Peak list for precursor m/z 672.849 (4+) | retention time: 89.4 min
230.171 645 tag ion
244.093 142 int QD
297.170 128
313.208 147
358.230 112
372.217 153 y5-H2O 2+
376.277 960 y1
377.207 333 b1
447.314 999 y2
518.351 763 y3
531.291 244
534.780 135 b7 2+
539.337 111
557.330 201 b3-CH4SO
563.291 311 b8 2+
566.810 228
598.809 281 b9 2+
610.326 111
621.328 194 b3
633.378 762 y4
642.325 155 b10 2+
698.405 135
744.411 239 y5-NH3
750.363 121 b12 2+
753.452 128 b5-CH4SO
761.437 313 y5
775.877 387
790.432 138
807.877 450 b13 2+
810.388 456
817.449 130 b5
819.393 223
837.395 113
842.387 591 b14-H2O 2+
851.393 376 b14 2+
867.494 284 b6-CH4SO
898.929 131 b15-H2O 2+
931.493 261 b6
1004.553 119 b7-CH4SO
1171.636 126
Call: [TMT6plex]-M[Oxidation]PFPVNHGASSEDSLLQDAAK[TMT6plex] (firm, 99%)
PTMs: a TMT 6/10/11-plex tag on the N-terminus, oxidation on M1 and a TMT 6/10/11-plex tag on K21
Elemental formula: C111[13C]8H188N28[15N]2O38S
Calculated monoisotopic mass: 2687.3631 Da
Share of listed intensity explained: 78%
Backbone bonds with an ion: 16 of 20
Source protein: Ubiquitin carboxyl-terminal hydrolase isozyme L1 (Uchl1, Q9R0P9)
Neutral mass: 2687.367 Da
Stretches of unproven order: P2-F3, P4-V5, S11-E12

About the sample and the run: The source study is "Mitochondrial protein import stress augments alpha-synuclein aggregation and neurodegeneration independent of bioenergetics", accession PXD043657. Origin (species): Mus musculus. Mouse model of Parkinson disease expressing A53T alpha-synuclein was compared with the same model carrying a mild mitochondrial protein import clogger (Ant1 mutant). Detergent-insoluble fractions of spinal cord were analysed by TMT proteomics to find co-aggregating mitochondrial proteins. Experimental condition: material: spinal cord, Triton X-100 insoluble fraction; extract: 0.5% Triton X-100 insoluble fraction. Cleavage enzyme: trypsin. Acquisition instrument: Orbitrap Fusion Lumos.